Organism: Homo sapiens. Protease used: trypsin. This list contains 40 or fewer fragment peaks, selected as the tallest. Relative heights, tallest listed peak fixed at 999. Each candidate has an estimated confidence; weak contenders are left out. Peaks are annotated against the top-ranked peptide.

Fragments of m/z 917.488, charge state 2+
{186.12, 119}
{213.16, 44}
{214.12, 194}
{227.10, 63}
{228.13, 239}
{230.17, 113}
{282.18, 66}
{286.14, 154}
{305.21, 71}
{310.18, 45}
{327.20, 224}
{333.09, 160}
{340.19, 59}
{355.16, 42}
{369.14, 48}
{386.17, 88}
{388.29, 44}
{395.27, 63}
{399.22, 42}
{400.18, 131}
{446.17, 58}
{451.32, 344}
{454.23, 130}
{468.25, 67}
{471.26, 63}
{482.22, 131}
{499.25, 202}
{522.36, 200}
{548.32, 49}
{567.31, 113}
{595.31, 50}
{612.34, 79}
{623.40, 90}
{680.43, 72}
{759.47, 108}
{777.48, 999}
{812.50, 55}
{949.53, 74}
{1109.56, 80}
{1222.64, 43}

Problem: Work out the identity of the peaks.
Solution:
- 186.12: internal-NV-CO
- 213.16: internal-VL
- 214.12: internal-NV
- 228.13: internal-IN
- 286.14: b3
- 305.21: intact tag
- 327.20: internal-INV
- 333.09: internal-C[Carbamidomethyl]GD
- 400.18: b4
- 446.17: internal-LC[Carbamidomethyl]GD
- 451.32: y1
- 471.26: a5
- 482.22: b5-NH3
- 499.25: b5
- 522.36: y2
- 595.31: b6-NH3
- 612.34: b6
- 623.40: y3
- 680.43: y4
- 759.47: y5-H2O
- 777.48: y5
- 949.53: y7
- 1109.56: y8
- 1222.64: y9

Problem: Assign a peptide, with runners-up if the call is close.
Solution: GDINVLLC[Carbamidomethyl]GDPGTAK[TMTpro] (prob. 99%)

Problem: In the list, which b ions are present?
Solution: b3, b4, b5 and b6.

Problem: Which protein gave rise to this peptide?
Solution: DNA replication licensing factor MCM2 (MCM2, P49736), residues 515 to 529.

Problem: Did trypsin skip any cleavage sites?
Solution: Missed sites: 0.